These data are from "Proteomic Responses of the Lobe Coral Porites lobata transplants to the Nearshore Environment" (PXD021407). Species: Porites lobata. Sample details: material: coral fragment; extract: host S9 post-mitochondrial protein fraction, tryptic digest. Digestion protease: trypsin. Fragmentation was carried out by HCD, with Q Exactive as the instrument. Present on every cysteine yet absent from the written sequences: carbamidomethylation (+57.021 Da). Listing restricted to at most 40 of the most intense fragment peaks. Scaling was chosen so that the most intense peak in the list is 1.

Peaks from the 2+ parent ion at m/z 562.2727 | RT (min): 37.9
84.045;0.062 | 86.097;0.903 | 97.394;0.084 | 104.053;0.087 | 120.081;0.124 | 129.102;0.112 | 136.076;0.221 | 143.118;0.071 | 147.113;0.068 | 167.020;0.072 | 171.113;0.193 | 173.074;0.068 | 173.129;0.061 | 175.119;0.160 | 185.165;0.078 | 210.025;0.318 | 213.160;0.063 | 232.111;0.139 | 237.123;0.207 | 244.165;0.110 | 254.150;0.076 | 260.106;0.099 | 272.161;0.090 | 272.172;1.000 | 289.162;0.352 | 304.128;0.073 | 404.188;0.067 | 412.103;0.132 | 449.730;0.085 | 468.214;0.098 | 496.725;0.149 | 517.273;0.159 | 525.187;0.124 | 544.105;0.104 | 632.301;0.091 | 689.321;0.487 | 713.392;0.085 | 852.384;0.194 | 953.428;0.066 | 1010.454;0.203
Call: IGTYGDLDNR, probability 99%
Mods: none
Elemental formula: C47H74N14O18
Monoisotopic mass: 1122.5306 Da
Intensity explained: 53%
Cleavages seen: 9 of 9
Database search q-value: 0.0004
Taxon: Porites lobata
Observed mass: 1122.531 Da
Stretches of unproven order: none
Assigned peaks: Imm-L/I = 86.097, Imm-Y = 136.076, a2 = 143.118, b2 = 171.113, y1 = 175.119, a3 = 244.165, b3-H2O = 254.150, b3 = 272.161, y2 = 289.162, y3 = 404.188, y8-H2O++ = 468.214, y9-H2O++ = 496.725, y4 = 517.273, y5 = 632.301, y6 = 689.321, y7 = 852.384, y8 = 953.428, y9 = 1010.454